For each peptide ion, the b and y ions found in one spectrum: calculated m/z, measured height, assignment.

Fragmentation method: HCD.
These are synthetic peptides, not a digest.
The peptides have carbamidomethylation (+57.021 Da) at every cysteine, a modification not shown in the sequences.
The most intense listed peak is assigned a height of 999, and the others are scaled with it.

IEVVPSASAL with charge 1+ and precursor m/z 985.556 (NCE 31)
203.1390 24 y2
243.1339 405 b2
290.1711 21 y3
342.2024 522 b3
361.2082 39 y4
441.2708 71 b4
448.2402 29 y5
545.2930 999 y6
644.3614 93 y7
696.3926 17 b7
783.4247 13 b8

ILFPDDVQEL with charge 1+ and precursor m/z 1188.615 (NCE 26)
227.1754 53 b2
374.2438 34 b3
389.2031 58 y3
471.2966 9 b4
488.2715 14 y4
586.3235 12 b5
701.3505 91 b6
800.4189 266 b7
815.3781 999 y7
928.4775 167 b8
962.4465 612 y8
1057.5200 234 b9
1075.5306 25 y9

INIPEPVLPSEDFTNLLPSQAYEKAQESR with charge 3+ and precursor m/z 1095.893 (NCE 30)
175.1190 46 y1
228.1343 999 b2
262.1510 73 y2
341.2183 198 b3
391.1936 16 y3
438.2711 16 b4
519.2521 29 y4
567.3137 30 b5
590.2892 49 y5
697.3389 188 y12++
718.3842 46 y6
753.8810 48 y13++
763.4349 35 b7
810.4230 27 y14++
847.4268 34 y7
867.4445 23 y15++
876.5189 29 b8
991.5025 44 y17++
1010.4902 32 y8
1081.5272 45 y9
1113.5374 22 y19++
1205.5797 619 y21++
1262.1217 158 y22++
1296.6179 20 y11
1311.6559 17 y23++
1360.1824 351 y24++
1393.6707 468 y12
1424.7036 33 y25++
1473.2300 391 y26++
1506.7546 81 y13
1552.7893 34 b14

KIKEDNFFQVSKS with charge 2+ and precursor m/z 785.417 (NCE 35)
234.1448 999 y2
242.1863 399 b2
321.1768 991 y3
370.2813 153 b3
420.2453 324 y4
438.2347 52 b7++
499.3239 81 b4
511.7689 98 b8++
548.3038 175 y5
575.7982 166 b9++
614.3508 195 b5
664.8277 280 y11++
668.8484 31 b11++
695.3723 159 y6
721.3698 51 y12++
728.3937 146 b6
732.8959 57 b12++
842.4407 60 y7
875.4622 313 b7
956.4836 109 y8
1022.5306 349 b8
1071.5105 117 y9
1150.5891 318 b9
1200.5531 150 y10
1249.6576 208 b10
1328.6481 166 y11
1336.6896 91 b11

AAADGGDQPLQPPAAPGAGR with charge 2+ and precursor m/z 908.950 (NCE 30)
143.0815 25 b2
175.1190 13 y1
329.1456 17 b4
457.2518 224 y5
528.2889 48 y6
558.2155 37 b7
566.3171 19 y12++
686.2740 102 b8
696.3787 60 y8
793.4315 999 y9
896.4108 40 b10
921.4901 75 y10
1024.4694 79 b11
1034.5741 23 y11
1131.6270 310 y12
1259.6855 20 y13